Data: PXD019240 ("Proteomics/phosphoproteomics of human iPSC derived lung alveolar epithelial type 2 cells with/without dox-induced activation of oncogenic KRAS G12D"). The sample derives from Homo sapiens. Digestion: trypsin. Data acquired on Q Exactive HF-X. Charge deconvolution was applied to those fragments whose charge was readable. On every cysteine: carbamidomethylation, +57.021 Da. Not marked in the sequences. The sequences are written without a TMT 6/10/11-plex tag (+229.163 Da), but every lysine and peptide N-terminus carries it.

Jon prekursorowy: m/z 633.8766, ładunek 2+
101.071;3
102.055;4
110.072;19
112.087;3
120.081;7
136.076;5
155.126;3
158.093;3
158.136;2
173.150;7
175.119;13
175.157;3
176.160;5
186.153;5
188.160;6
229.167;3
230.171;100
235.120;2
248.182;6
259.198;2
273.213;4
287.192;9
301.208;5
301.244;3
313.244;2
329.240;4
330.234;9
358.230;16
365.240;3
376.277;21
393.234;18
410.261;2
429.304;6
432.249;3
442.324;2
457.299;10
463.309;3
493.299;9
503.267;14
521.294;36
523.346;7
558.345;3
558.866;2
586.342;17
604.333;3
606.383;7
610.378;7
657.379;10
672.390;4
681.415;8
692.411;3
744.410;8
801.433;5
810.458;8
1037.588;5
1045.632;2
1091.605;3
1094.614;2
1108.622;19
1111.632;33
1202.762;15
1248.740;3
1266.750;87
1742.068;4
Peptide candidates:
1. GAVEASFK, probability 99%
Molecular formula: C52[13C]8H97N11[15N]2O16 | Calculated monoisotopic mass: 1265.7385 Da | Precursor mass error: +0.1 ppm | Backbone bonds with an ion: 7 of 7 | Species: Homo sapiens | Stretches of unproven order: none
Fragment assignments:
101.071;3 "none"
102.055;4 "immonium E"
110.072;19 "none"
112.087;3 "none"
120.081;7 "immonium F"
136.076;5 "none"
155.126;3 "none"
158.093;3 "none"
158.136;2 "none"
173.150;7 "none"
175.119;13 "none"
175.157;3 "none"
176.160;5 "none"
186.153;5 "none"
188.160;6 "none"
229.167;3 "none"
230.171;100 "whole tag"
235.120;2 "none"
248.182;6 "none"
259.198;2 "a1"
273.213;4 "none"
287.192;9 "b1"
301.208;5 "none"
301.244;3 "none"
313.244;2 "none"
329.240;4 "none"
330.234;9 "a2"
358.230;16 "b2"
365.240;3 "none"
376.277;21 "y1"
393.234;18 "none"
410.261;2 "none"
429.304;6 "a3"
432.249;3 "none"
442.324;2 "none"
457.299;10 "b3"
463.309;3 "none"
493.299;9 "none"
503.267;14 "none"
521.294;36 "none"
523.346;7 "y2"
558.345;3 "a4"
558.866;2 "none"
586.342;17 "b4"
604.333;3 "none"
606.383;7 "none"
610.378;7 "y3"
657.379;10 "b5"
672.390;4 "none"
681.415;8 "y4"
692.411;3 "none"
744.410;8 "b6"
801.433;5 "none"
810.458;8 "y5"
1037.588;5 "none"
1045.632;2 "none"
1091.605;3 "none"
1094.614;2 "none"
1108.622;19 "none"
1111.632;33 "none"
1202.762;15 "none"
1248.740;3 "none"
1266.750;87 "p"
1742.068;4 "none"